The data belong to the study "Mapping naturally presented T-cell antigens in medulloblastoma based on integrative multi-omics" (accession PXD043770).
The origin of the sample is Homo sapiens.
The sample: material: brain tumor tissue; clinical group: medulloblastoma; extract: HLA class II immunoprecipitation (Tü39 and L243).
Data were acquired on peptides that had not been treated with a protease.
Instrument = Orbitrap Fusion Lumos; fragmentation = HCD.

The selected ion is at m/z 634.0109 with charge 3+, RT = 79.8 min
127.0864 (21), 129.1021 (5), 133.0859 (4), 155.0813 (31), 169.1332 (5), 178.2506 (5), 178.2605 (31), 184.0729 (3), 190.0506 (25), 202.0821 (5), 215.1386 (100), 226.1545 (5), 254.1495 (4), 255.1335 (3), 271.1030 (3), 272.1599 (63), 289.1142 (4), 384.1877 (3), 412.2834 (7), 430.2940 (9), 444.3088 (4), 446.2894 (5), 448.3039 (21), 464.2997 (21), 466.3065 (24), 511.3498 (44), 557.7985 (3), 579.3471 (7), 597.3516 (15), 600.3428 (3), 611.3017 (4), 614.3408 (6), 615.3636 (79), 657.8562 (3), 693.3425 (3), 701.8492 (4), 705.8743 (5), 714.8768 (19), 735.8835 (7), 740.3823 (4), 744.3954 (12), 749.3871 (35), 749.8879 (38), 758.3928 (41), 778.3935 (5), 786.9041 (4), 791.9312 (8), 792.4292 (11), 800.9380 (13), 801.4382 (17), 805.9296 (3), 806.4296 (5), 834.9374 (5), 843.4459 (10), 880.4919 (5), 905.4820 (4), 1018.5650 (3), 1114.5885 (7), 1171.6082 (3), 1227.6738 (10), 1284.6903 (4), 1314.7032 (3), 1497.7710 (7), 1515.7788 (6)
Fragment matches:
215.1386  y2 +PV
272.1599  y3 +G
611.3017  b5
880.4919  b7 +LR
1114.5885  b9 +YA
557.7985  b9^2
1227.6738  b10 +L
614.3408  b10^2
1314.7032  b11 +S
657.8562  b11^2
714.8768  b12^2 +N
1515.7788  b13 +S
758.3928  b13^2
843.4459  b15^2 +IG
254.1495  y3-H2O
705.8743  b12-H2O^2
1497.7710  b13-H2O
749.3871  b13-H2O^2
805.9296  b14-H2O^2
806.4296  b14-NH3^2
834.9374  b15-NH3^2
127.0864  internal-GP-CO
155.0813  internal-GP
184.0729  internal-SN-H2O
202.0821  internal-SN
271.1030  internal-SNS-H2O
289.1142  internal-SNS
749.8879  b13-H2O^2+i
ID: [Gln->pyro-Glu]-QEEKILRYALSNSIGPV
Estimated probability: 99%
Chemical formula: C85H138N22O27; Calculated mass: 1899.0102 Da; Mass error: +0.4 ppm; Intensity explained: 51%; Backbone bonds with an ion: 9 of 16; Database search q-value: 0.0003; Protein match: Nidogen-1 (NID1, P14543); Protein positions: 644-660; Species: Homo sapiens; Neutral mass: 1899.011 Da